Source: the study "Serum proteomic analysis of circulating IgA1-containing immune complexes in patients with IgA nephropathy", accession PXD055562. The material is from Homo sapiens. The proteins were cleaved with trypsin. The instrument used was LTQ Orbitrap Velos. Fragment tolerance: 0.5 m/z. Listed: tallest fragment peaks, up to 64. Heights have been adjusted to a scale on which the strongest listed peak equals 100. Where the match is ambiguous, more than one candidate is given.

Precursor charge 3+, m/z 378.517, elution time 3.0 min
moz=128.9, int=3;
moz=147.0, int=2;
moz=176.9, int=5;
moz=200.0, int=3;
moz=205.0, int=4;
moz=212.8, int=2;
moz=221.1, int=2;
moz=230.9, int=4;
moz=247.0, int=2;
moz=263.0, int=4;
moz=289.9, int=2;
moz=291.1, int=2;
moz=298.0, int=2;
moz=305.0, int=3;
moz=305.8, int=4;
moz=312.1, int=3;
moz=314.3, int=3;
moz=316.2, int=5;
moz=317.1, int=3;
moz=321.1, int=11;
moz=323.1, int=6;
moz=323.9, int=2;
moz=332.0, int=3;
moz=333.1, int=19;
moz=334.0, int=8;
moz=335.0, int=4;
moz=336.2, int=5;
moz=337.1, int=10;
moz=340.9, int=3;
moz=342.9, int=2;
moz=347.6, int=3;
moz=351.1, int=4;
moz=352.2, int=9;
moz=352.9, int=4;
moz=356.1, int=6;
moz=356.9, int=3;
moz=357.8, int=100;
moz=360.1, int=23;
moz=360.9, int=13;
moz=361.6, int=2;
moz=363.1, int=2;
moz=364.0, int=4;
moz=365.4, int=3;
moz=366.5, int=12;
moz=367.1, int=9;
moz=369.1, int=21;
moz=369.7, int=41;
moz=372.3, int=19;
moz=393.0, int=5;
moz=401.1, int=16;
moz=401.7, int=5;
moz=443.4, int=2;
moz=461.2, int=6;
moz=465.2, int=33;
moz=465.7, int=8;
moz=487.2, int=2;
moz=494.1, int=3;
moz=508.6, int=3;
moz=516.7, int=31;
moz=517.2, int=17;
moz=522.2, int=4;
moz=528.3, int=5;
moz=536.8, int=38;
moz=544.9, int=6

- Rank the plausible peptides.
  TCKPGWQGEK 99%

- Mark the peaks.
  147.0 [y1+] | 461.2 [y4+] | 465.2 [y8++] | 516.7 [y9++] | 205.0 [b2+] | 487.2 [b5+] | 337.1 [b6++] | 333.1 [y3+ or b3+] | 401.1 [y7++ or b7++]

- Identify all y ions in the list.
  y1, y4, y8 and y9.

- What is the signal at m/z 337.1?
  The peak at m/z 337.1 belongs to b6++, i.e. the first 6 residues (TCKPGW), charge 2+.